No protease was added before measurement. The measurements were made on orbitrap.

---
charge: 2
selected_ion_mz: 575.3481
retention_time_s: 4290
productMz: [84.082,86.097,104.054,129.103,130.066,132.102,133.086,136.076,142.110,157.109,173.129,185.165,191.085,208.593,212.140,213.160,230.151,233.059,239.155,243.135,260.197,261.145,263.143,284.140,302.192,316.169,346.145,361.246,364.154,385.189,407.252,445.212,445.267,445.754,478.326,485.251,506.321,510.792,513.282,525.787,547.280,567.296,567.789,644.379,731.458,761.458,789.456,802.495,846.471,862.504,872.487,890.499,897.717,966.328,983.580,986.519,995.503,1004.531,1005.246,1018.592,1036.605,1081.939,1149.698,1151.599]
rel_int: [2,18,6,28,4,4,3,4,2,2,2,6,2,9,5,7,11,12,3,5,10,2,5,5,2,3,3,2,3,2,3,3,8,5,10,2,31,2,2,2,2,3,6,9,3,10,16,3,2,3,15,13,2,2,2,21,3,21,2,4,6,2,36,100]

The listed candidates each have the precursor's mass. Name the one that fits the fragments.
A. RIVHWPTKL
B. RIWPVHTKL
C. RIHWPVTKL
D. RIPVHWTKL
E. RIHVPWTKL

E fits best. Matched b and y ions: 9 for A, 7 for B, 8 for C, 8 for D and 11 for E.

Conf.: 99%
Peak assignments:
mz,ion
132.102,y1
260.197,y2
361.246,y3
644.379,y5
407.252,b3
506.321,b4
302.192,b5++
789.456,b6
890.499,b7
445.754,b7++
1018.592,b8
862.504,y7-H2O
872.487,b7-H2O
478.326,a4
761.458,a6
1149.698,parent
385.189,int. PWT
513.282,int. PWTK
84.082,imm(K-NH3)
86.097,imm(L/I)